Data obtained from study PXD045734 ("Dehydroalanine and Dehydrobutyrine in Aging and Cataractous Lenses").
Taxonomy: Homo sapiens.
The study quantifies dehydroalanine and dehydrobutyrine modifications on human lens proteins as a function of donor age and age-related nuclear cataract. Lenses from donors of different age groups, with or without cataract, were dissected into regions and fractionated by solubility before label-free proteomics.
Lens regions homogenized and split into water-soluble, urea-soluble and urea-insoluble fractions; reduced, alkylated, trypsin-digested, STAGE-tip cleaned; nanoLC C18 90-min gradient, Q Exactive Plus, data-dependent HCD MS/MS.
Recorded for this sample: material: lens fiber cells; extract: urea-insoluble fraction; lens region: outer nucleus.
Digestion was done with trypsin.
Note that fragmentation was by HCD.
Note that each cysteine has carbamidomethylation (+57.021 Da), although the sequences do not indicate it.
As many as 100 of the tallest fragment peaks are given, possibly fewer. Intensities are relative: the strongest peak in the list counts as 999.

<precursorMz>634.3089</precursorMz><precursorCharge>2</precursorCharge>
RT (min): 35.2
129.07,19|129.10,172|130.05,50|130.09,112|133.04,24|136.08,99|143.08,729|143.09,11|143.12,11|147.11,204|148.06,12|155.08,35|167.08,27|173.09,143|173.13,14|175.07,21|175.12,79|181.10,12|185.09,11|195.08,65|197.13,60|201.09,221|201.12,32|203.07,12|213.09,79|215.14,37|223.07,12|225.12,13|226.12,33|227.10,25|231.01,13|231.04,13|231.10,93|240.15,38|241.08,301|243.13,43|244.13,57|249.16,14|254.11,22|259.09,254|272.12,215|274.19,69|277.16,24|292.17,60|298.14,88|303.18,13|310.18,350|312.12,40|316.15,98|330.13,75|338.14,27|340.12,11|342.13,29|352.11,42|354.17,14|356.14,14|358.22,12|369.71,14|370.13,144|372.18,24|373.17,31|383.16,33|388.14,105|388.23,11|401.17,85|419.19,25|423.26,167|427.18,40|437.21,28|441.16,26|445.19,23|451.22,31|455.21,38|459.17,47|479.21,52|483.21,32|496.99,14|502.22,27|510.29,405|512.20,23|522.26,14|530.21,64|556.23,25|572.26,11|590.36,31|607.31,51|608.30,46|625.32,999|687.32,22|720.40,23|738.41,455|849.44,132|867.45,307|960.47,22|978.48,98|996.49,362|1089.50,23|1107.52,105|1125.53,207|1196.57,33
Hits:
* AAEEEIN[Deamidated]SLYK - firm
PTMs: deamidation on N7
Chemical formula: C55H86N12O22
Theoretical neutral mass: 1266.5980 Da
Explained intensity: 86%
Bond coverage: 10 of 10
Species: Homo sapiens
Residues whose order the peaks leave open: none
Annotated peaks: 129.10 -> y_1-H2O; 130.09 -> y_1-NH3; 136.08 -> imm(Y); 143.08 -> b_2; 147.11 -> y_1; 173.09 -> int AE-CO; 173.13 -> int SL-CO; 175.07 -> int N[Deamidated]S-CO; 201.09 -> int AE; 201.12 -> int SL; 203.07 -> int N[Deamidated]S; 215.14 -> int EI-CO; 225.12 -> int EI-H2O; 231.10 -> int EE-CO; 241.08 -> int EE-H2O; 243.13 -> int EI; 244.13 -> a_3; 249.16 -> int LY-CO; 254.11 -> b_3-H2O; 259.09 -> int EE; 272.12 -> b_3; 277.16 -> int LY; 292.17 -> y_2-H2O; 298.14 -> int IN[Deamidated]S-H2O; 310.18 -> y_2; 312.12 -> int AEE-H2O; 316.15 -> int IN[Deamidated]S; 330.13 -> int AEE; 354.17 -> int EEI-H2O; 369.71 -> y_6++; 370.13 -> int EEE-H2O; 372.18 -> int EEI; 373.17 -> a_4; 383.16 -> b_4-H2O; 388.14 -> int EEE; 401.17 -> b_4; 423.26 -> y_3; 445.19 -> int EIN[Deamidated]S; 459.17 -> int AEEE; 479.21 -> int N[Deamidated]SLY; 502.22 -> a_5; 510.29 -> y_4; 512.20 -> b_5-H2O; 530.21 -> b_5; 607.31 -> y_5-H2O; 608.30 -> y_5-NH3; 625.32 -> y_5; 720.40 -> y_6-H2O; 738.41 -> y_6; 849.44 -> y_7-H2O; 867.45 -> y_7; 978.48 -> y_8-H2O; 996.49 -> y_8; 1107.52 -> y_9-H2O; 1125.53 -> y_9; 1196.57 -> y_10